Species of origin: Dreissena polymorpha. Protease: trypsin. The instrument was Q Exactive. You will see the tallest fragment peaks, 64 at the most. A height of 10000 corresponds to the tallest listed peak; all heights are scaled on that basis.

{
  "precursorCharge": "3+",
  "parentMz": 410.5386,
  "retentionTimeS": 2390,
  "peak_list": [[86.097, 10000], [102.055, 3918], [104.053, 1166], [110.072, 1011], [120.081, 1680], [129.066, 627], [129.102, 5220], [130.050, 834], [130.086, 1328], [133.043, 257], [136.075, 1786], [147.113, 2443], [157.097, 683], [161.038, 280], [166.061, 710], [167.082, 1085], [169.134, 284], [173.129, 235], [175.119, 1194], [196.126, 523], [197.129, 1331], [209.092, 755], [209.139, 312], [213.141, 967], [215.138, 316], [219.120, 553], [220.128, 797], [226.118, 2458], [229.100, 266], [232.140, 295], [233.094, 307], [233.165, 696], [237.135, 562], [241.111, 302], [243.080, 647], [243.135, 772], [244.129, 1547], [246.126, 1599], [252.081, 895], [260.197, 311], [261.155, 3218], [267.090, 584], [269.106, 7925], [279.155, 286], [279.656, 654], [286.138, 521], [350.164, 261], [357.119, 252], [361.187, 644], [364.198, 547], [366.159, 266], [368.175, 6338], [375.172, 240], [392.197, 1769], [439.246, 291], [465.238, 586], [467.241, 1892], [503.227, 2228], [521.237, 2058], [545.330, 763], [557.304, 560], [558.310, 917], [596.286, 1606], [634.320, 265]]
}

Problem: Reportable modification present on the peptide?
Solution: No reportable modification.

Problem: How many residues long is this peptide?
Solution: It contains 10 residues.

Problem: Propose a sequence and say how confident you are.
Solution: MHVVEIEMNK
Conf.: 99%
Could also be: none

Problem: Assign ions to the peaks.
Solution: y1 = 147.113 | y2 = 261.155 | y3 = 392.197 | y4 = 521.237 | y5 = 634.320 | b2 = 269.106 | b3 = 368.175 | b4 = 467.241 | b5 = 596.286 | y1-H2O = 129.102 | y1-NH3 = 130.086 | y2-NH3 = 244.129 | y3-NH3 = 375.172 | y4-H2O = 503.227 | b3-H2O = 350.164 | a2 = 241.111 | a4 = 439.246 | int HV-CO = 209.139 | int EI-CO = 215.138 | int HV = 237.135 | int EI = 243.135 | Imm-L/I = 86.097 | Imm-E = 102.055 | Imm-M = 104.053 | Imm-H = 110.072